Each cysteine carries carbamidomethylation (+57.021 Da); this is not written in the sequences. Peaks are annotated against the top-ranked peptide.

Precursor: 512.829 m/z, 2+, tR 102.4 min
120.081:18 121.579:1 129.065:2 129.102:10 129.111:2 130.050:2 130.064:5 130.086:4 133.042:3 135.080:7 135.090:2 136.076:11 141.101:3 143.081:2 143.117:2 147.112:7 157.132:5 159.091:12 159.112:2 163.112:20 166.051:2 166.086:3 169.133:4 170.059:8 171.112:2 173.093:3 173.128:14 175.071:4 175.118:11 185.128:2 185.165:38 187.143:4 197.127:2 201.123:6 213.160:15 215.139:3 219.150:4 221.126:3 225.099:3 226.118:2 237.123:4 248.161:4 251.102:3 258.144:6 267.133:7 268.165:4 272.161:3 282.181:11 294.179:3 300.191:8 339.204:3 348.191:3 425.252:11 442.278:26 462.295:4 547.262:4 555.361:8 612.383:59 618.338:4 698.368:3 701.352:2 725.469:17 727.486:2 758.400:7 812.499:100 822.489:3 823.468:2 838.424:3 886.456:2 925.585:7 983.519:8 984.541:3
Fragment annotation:
- 143.117: internal IG-CO
- 169.133: internal PV-CO
- 171.112: internal IG
- 173.128: internal LS-CO
- 175.118: y1
- 185.165: a2
- 197.127: internal PV
- 201.123: internal LS
- 213.160: b2
- 258.144: internal SIG
- 268.165: internal GLP
- 282.181: b3-H2O
- 300.191: b3
- 425.252: y4-NH3
- 442.278: y4
- 555.361: y5
- 612.383: y6
- 725.469: y7
- 812.499: y8
- 925.585: y9
Proposed sequence: VLSIGLPVAR - 0.99
Formula: C47H85N13O12 | Calculated mass: 1023.6441 Da | Matched intensity: 60% | Cleavages seen: 7 of 9 | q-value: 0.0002 | Taxon: Homo sapiens | Measured neutral mass: 1023.643 Da | Residues the ladder does not order: P7-A9

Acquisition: Biological source: Homo sapiens. The proteins underwent trypsin digestion. The instrument was Orbitrap Fusion, and the fragmentation method was HCD.